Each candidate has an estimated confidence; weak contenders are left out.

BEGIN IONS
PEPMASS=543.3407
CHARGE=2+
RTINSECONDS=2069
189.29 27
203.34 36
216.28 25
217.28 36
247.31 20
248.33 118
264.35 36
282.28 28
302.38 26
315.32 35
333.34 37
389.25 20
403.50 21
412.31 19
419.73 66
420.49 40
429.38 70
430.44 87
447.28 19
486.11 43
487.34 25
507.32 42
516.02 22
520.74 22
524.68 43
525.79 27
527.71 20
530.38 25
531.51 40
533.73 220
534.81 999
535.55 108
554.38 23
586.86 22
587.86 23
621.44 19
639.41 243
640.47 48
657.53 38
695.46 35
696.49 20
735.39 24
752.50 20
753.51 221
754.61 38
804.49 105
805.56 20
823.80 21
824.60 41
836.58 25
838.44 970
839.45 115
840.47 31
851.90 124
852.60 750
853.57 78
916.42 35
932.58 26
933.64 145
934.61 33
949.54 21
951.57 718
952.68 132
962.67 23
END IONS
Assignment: K[Label:13C(6)]VVNPLFEK[Label:13C(6)] (99%)
Modified residues: a heavy SILAC label on K1 and a heavy SILAC label on K9
Formula: C39[13C]12H84N12O13
Explained intensity: 58%
Bond coverage: 7 of 8
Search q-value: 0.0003
Protein match: Large ribosomal subunit protein eL8 (Rpl7a, P12970)
Measured neutral mass: 1084.667 Da
Peak labels: {"prec-H2O^2": 534.81, "y7": 852.60, "y8": 951.57, "y5": 639.41, "y6": 753.51, "b8": 933.64, "y8 isotope": 952.68, "b7": 804.49, "b4-NH3": 430.44, "y7 isotope": 853.57, "b6": 657.53, "y6 isotope": 754.61, "b3": 333.34, "b2-NH3": 217.28, "b3-H2O": 315.32, "y2": 282.28, "b2-H2O": 216.28, "y6-H2O": 735.39, "b7 isotope": 805.56, "y5-H2O": 621.44, "y3-NH3": 412.31}

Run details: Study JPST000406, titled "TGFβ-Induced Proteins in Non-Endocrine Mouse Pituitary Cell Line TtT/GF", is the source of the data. The sample was taken from Mus musculus. Proteolytic enzyme: trypsin. Which instrument? LTQ Orbitrap. Expect fragment mass errors of up to 0.5 m/z.